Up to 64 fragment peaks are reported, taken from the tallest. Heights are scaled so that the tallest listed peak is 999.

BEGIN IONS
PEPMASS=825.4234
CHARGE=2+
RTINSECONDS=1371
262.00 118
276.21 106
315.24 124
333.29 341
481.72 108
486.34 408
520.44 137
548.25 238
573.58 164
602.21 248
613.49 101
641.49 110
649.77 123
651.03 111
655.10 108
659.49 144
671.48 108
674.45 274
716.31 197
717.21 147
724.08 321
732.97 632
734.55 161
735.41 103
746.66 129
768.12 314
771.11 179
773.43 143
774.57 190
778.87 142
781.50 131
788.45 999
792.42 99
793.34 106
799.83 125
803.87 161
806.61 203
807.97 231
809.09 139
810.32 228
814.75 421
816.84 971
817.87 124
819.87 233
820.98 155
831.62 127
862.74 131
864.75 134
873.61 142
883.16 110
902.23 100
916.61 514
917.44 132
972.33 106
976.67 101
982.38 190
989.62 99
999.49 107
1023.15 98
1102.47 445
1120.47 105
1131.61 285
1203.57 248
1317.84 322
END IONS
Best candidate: NAFNTWKNTSPLTR
Probability: 99%
Mods: none
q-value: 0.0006
Source protein: Probable methylmalonate-semialdehyde/malonate-semialdehyde dehydrogenase [acylating], mitochondrial (alh-8, P52713)
Position in protein: 78-91
Species: Caenorhabditis elegans
Measured neutral mass: 1648.832 Da
Identified fragments:
276.21: y2+
486.34: y4+
573.58: y5+
674.45: y6+
788.45: y7+
916.61: y8+
1102.47: y9+
1203.57: y10+
1317.84: y11+
659.49: y11++
732.97: y12++
333.29: b3+
548.25: b5+
734.55: b6+
976.67: b8+
724.08: y12-H2O++
315.24: b3-H2O+
716.31: b6-H2O+
520.44: a5+
816.84: prec-H2O++
917.44: y8+ isotope

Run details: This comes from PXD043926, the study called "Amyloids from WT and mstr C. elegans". The sample was taken from Caenorhabditis elegans. Experimental condition: strain: N2; genotype: wild type; material: whole worms; time: young adult; extract: amyloid enrichment (water-recovered, NaCl-precipitated insoluble fraction). Cleavage enzyme: trypsin. Instrument: Orbitrap Fusion Lumos, HCD. Fragment m/z values are accurate only to about 0.5.